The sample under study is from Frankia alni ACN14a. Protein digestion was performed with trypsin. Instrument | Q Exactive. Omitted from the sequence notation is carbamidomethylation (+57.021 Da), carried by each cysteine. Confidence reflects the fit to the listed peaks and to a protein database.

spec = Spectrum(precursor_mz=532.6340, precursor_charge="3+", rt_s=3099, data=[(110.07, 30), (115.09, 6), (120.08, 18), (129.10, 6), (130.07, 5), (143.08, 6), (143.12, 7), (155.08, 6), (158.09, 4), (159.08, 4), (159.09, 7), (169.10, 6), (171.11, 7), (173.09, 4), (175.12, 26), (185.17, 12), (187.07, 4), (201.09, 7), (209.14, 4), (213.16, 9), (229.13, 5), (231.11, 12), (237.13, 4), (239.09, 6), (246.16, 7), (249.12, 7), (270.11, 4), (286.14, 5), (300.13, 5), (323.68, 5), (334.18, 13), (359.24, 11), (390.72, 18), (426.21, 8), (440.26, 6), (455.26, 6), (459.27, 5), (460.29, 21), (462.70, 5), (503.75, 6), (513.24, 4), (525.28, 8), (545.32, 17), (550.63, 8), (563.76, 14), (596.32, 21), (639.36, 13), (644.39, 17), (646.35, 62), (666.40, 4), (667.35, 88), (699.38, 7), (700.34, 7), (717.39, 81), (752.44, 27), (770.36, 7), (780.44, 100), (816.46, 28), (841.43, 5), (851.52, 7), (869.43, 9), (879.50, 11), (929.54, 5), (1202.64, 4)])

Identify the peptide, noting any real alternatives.
- RPGDVAALVADATLAR (99%)

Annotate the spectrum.
  115.09 internal-AA-CO
  143.08 internal-AA
  143.12 internal-VA-CO
  155.08 internal-PG
  158.09 y1-NH3
  159.08 internal-AD-CO
  171.11 internal-VA
  173.09 internal-AT
  175.12 y1
  185.17 internal-LV-CO
  187.07 internal-AD
  213.16 internal-LV
  229.13 y2-NH3
  237.13 b2-NH3
  246.16 y2
  270.11 internal-PGD
  286.14 internal-DVA
  323.68 y6^2
  334.18 b7^2
  359.24 y3
  390.72 b8^2
  426.21 b4
  460.29 y4
  525.28 b5
  596.32 b6
  639.36 a7
  646.35 y6
  667.35 b7
  699.38 y7-H2O
  717.39 y7
  752.44 a8
  780.44 b8
  816.46 y8
  879.50 b9
  929.54 y9

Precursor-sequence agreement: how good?
The deviation from the calculated m/z of 532.6336 is +0.7 ppm.

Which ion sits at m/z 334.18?
m/z 334.18 represents b7^2, namely the first 7 residues (RPGDVAA), charge 2+.

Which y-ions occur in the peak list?
y1, y2, y3, y4, y6, y7, y8 and y9.

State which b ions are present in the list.
b4, b5, b6, b7, b8 and b9.